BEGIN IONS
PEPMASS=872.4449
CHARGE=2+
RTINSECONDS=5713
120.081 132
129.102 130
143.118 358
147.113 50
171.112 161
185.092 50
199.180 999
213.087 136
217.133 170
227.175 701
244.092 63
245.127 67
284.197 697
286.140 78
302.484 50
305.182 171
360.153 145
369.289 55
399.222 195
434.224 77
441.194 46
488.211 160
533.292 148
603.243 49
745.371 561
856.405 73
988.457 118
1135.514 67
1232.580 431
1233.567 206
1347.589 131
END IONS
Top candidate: ILGIDPFDQPDVESAK
Posterior probability: 75%
Not ruled out: LLGIDPFDQPDVESAK - 20%
The I/L forms fit the peaks equally well.
Precursor neutral mass: 1742.875 Da
Annotation, assuming the first: imm F = 120.081, y_1-H2O = 129.102, internal LG-CO = 143.118, y_1 = 147.113, internal LG = 171.112, internal DP-CO = 185.092, a_2 = 199.180, internal DP = 213.087, internal PF-CO = 217.133, b_2 = 227.175, internal DQ = 244.092, internal PF = 245.127, b_3 = 284.197, internal GID = 286.140, y_3 = 305.182, internal DPF = 360.153, internal LGID = 399.222, y_4 = 434.224, internal PDVE = 441.194, internal PFDQ = 488.211, y_5 = 533.292, y_7 = 745.371, y_8-NH3 = 856.405, y_9 = 988.457, y_11 = 1232.580

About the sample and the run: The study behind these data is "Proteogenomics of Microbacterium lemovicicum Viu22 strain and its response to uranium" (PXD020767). The sample analysed here came from Microbacterium sp. LEw-1055. Experimental condition: strain: Viu22. The sample was digested using trypsin. What were the spectra measured on? Q Exactive HF.